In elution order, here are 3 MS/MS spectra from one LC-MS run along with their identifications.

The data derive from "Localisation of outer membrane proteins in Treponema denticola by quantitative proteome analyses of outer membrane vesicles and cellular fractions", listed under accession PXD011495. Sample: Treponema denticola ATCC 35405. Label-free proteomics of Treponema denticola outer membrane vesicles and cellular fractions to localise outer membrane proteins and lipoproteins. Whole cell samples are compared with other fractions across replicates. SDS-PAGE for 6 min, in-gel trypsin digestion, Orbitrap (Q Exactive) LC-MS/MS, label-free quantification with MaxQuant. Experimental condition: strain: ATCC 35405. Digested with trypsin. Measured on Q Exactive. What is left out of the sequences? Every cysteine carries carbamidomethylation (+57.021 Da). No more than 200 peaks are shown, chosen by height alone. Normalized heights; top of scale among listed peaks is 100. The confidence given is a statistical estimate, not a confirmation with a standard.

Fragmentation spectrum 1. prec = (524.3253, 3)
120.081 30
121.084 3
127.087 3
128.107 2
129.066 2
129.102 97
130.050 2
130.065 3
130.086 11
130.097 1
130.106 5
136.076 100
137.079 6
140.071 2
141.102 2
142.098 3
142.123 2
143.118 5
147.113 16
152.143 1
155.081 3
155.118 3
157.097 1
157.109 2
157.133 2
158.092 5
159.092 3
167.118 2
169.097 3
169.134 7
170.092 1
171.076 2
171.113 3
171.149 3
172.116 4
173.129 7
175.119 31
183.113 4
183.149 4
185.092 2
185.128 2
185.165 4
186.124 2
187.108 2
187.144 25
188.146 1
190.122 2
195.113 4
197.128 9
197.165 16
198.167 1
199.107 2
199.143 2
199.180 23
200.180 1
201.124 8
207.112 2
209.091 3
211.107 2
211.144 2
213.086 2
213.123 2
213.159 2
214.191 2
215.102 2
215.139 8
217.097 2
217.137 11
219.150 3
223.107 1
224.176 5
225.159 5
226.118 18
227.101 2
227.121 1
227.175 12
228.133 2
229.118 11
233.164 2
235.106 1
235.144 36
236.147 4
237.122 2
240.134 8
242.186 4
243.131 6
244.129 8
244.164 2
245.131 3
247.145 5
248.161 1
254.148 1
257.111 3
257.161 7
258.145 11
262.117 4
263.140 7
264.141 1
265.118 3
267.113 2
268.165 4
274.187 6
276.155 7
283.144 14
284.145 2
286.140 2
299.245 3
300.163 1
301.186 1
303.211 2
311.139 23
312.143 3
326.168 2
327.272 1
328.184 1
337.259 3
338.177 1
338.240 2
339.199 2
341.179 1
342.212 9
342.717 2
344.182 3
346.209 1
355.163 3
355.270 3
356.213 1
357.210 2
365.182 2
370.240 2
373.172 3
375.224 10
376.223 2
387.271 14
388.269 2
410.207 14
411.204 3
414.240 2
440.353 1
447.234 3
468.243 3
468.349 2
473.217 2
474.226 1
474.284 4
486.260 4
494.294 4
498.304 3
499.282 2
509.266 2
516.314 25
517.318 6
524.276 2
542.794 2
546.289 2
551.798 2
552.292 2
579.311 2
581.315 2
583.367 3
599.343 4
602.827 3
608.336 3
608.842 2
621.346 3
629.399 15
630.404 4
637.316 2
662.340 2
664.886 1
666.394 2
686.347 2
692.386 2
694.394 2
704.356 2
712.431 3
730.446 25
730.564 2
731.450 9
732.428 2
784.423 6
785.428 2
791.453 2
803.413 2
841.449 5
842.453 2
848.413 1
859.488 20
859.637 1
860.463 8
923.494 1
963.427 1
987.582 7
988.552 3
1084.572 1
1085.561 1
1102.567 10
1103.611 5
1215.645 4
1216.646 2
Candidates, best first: {"KLILDKETIEIVR as its M+1 isotope": "almost certain"}
Mods: none
Share of listed intensity explained: 21%
Protein: Uncharacterized protein (TDE_1478, Q73MN0)
Organism: Treponema denticola
Assigned peaks: 175.119 y_1, 274.187 y_2, 387.271 y_3, 516.314 y_4, 629.399 y_5, 730.446 y_6, 859.488 y_7, 987.582 y_8, 494.294 y_8^2+, 664.886 y_11^2+, 242.186 b_2, 355.270 b_3, 157.109 y_1-18, 158.092 y_1-17, 257.161 y_2-17, 498.304 y_4-18, 712.431 y_6-18, 357.210 y_6-17^2+, 599.343 y_10-18^2+, 224.176 b_2-18, 225.159 b_2-17, 337.259 b_3-18, 338.240 b_3-17, 169.134 b_3-18^2+, 214.191 a_2, 327.272 a_3, 344.182 ETI internal, 355.163 DKE-18 internal, 373.172 DKE internal, 517.318 y_4 M+1, 630.404 y_5 M+1, 731.450 y_6 M+1

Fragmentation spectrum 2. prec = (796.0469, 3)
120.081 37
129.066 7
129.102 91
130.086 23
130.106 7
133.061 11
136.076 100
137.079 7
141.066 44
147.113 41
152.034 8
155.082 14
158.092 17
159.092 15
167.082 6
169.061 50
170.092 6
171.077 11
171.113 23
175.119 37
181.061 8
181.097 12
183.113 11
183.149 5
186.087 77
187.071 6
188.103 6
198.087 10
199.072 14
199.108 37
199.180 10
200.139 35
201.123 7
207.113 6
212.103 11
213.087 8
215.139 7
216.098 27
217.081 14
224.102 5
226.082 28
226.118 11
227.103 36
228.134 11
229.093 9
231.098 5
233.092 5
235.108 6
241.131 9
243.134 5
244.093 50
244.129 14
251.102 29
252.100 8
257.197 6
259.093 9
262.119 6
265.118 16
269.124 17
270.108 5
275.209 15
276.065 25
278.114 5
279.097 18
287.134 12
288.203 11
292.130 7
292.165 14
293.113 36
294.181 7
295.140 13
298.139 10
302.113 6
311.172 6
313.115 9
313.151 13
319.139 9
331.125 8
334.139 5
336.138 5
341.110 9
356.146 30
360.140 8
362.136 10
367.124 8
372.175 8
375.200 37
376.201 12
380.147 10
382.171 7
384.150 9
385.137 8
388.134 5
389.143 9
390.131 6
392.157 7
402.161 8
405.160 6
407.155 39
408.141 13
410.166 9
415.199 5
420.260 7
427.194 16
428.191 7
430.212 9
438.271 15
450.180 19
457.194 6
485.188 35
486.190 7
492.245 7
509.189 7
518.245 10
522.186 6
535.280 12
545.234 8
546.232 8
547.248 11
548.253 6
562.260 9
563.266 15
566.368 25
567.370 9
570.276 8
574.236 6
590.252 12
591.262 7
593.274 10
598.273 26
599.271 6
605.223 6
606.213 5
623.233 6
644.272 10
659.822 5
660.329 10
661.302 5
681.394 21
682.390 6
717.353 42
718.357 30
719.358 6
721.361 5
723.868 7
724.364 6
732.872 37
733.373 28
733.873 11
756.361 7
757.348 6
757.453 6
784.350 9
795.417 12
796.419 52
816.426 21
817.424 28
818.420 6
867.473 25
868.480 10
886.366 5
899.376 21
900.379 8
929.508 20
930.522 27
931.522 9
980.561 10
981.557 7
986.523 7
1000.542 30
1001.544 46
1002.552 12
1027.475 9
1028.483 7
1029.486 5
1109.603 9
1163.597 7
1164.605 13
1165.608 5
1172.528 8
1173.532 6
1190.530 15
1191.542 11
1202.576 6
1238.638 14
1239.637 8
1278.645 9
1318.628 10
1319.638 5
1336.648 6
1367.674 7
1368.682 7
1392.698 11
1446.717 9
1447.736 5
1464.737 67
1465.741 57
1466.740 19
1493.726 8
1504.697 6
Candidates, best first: {"ANTDYENIPEEELWDKYKK as its M+1 isotope": "almost certain"}
Mods: none
Share of listed intensity explained: 40%
Protein: RNA polymerase sigma-27 factor (fliA, Q73J92)
Organism: Treponema denticola
Assigned peaks: 147.113 y_1, 275.209 y_2, 438.271 y_3, 566.368 y_4, 681.394 y_5, 867.473 y_6, 980.561 y_7, 1109.603 y_8, 1238.638 y_9, 1367.674 y_10, 1464.737 y_11, 732.872 y_11^2+, 186.087 b_2, 287.134 b_3, 402.161 b_4, 129.102 y_1-18, 130.086 y_1-17, 257.197 y_2-18, 420.260 y_3-18, 1446.717 y_11-18, 723.868 y_11-18^2+, 169.061 b_2-17, 269.124 b_3-18, 270.108 b_3-17, 384.150 b_4-18, 385.137 b_4-17, 158.092 a_2, 313.115 NTD-18 internal, 331.125 NTD internal, 356.146 PEE internal, 362.136 TDY-18 internal, 372.175 EEL internal, 380.147 TDY internal, 388.134 EEE internal, 389.143 YEN-18 internal, 390.131 DYE-18 internal, 407.155 YEN internal, 408.141 DYE internal, 415.199 LWD internal, 430.212 WDK internal, 485.188 PEEE internal, 509.189 TDYE internal, 522.186 DYEN internal, 593.274 WDKY internal, 598.273 PEEEL internal, 784.350 PEEELW internal, 136.076 Imm-Y, 159.092 Imm-W, 130.106 y_1-18 M+1, 137.079 Imm-Y M+1, 486.190 PEEE internal M+1, 567.370 y_4 M+1, 724.364 y_11-18^2+ M+1, 733.373 y_11^2+ M+1, 733.873 y_11^2+ M+2, 868.480 y_6 M+1, 981.557 y_7 M+1, 1239.637 y_9 M+1, 1368.682 y_10 M+1, 1465.741 y_11 M+1, 1466.740 y_11 M+2

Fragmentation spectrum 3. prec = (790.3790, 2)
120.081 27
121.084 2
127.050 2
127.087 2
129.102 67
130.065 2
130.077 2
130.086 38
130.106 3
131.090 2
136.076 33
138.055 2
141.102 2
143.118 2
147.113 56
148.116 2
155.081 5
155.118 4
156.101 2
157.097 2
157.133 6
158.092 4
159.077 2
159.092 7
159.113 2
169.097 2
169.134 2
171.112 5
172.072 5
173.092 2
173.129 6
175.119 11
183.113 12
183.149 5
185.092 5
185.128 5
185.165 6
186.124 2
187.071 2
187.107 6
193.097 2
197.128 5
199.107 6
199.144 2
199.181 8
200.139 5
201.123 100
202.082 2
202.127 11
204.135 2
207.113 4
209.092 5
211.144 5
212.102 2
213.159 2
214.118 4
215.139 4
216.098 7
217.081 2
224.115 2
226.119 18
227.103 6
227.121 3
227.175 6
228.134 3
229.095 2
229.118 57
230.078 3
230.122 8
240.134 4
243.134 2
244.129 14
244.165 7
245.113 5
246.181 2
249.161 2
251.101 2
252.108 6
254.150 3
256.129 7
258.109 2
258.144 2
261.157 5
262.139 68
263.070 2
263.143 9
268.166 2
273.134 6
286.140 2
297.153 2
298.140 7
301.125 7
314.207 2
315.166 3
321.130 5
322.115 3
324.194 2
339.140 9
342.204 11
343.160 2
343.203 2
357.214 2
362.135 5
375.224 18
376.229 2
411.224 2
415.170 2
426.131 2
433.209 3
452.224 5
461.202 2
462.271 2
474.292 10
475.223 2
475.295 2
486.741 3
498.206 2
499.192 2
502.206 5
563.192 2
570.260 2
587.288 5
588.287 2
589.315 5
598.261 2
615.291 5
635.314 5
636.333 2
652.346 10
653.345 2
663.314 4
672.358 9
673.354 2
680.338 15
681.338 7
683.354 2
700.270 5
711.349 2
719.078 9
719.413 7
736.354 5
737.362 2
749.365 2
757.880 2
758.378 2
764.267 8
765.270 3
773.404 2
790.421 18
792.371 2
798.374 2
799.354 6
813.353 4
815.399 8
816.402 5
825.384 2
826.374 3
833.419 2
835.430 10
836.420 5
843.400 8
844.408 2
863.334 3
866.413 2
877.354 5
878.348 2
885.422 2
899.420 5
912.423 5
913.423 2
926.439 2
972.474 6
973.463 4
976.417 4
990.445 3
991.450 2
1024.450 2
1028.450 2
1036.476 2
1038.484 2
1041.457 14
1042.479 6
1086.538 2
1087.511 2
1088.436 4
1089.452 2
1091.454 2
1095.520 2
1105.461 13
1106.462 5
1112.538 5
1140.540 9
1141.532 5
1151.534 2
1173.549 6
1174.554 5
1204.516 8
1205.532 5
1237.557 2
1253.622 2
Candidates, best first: {"DLLSNHYM[Oxidation]DVIDK as its M+1 isotope": "almost certain"}
Mods: oxidation on M8
Share of listed intensity explained: 59%
Protein: Cytoplasmic filament protein A (cfpA, Q73PF7)
Organism: Treponema denticola
Assigned peaks: 147.113 y_1, 262.139 y_2, 375.224 y_3, 474.292 y_4, 589.315 y_5, 736.354 y_6, 899.420 y_7, 1036.476 y_8, 1237.557 y_10, 229.118 b_2, 342.204 b_3, 680.338 b_6, 843.400 b_7, 1105.461 b_9, 129.102 y_1-18, 130.086 y_1-17, 244.129 y_2-18, 245.113 y_2-17, 357.214 y_3-18, 672.358 y_6-64, 972.474 y_8-64, 1173.549 y_10-64, 324.194 b_3-18, 411.224 b_4-18, 663.314 b_6-17, 825.384 b_7-18, 826.374 b_7-17, 926.439 b_8-64, 1041.457 b_9-64, 1088.436 b_9-17, 1253.622 b_11-64, 201.123 a_2, 314.207 a_3, 652.346 a_6, 815.399 a_7, 757.880 prec-64^2+, 185.165 VI-28 internal, 199.181 LL-28 internal, 202.082 SN internal, 213.159 VI internal, 224.115 NH-28 internal, 227.175 LL internal, 252.108 NH internal, 263.070 M[Oxidation]D internal, 315.166 LSN internal, 321.130 SNH-18 internal, 339.140 SNH internal, 415.170 NHY internal, 426.131 YM[Oxidation]D internal, 452.224 LSNH internal, 475.223 M[Oxidation]DVI internal, 502.206 SNHY internal, 563.192 HYM[Oxidation]D internal, 136.076 Imm-Y, 131.090 y_1-17 M+1, 148.116 y_1 M+1, 202.127 a_2 M+1, 230.122 b_2 M+1, 263.143 y_2 M+1, 376.229 y_3 M+1, 475.295 y_4 M+1, 653.345 a_6 M+1, 681.338 b_6 M+1, 737.362 y_6 M+1, 758.378 prec-64^2+ M+1, 816.402 a_7 M+1, 844.408 b_7 M+1, 1106.462 b_9 M+1, 1174.554 y_10-64 M+1